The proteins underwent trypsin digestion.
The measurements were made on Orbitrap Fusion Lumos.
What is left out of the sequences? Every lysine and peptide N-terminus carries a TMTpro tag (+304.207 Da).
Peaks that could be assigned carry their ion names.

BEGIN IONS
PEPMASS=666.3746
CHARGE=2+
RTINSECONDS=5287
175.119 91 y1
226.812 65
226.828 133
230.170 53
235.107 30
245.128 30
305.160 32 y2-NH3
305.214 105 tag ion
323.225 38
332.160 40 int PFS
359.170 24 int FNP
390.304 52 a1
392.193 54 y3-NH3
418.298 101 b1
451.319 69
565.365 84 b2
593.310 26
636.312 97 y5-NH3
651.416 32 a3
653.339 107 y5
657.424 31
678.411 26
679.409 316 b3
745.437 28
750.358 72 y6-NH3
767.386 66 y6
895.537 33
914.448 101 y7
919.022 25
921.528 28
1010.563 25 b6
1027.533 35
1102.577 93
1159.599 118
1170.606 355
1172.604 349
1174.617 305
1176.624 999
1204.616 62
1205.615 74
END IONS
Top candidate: LFNPFSFR
Estimated confidence: 0.99
Modifications: only the fixed ones; Intensity explained: 32%; Bonds covered: 5 of 7; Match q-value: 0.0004; Order taken from the database: P4-S6